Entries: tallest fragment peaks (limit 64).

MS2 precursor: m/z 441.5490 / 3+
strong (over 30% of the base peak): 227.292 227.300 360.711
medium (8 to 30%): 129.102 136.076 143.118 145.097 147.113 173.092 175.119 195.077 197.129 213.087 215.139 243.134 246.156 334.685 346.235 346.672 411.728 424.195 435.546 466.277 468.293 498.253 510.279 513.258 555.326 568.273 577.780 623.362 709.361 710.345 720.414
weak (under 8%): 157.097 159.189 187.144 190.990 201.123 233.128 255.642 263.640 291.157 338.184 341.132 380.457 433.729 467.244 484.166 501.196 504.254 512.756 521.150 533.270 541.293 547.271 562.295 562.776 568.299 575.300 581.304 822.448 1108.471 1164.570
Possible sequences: {"QEDQLQDYRK": 0.99}
Precursor error: -0.8 ppm
Share of listed intensity explained: 20%
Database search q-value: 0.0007
From protein: Protein GOLM2 (GOLM2, Q6P4E1)
Position in protein: 140-149
Observed mass: 1321.625 Da
Order taken from the database: Q1-E2, D3-Q4, Y8-R9
Peaks accounted for: y1-H2O 129.102, imm Y 136.076, y1 147.113, y4 2+ 291.157, y5-NH3 2+ 346.672, y6 2+ 411.728, precursor-H2O 3+ 435.546, y3 466.277, y7-NH3 2+ 467.244, b4-NH3 484.166, b4 501.196, y8 2+ 533.270, y4 581.304, y5 709.361, y6 822.448

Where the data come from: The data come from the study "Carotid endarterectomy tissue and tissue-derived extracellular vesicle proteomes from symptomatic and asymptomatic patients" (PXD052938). Source organism: Homo sapiens. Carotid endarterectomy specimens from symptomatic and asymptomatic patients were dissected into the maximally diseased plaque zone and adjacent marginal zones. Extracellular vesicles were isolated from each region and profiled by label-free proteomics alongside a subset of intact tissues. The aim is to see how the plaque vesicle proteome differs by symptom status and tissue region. Protease for the digest: trypsin. Fragmentation by HCD; spectra measured on Orbitrap Exploris 480.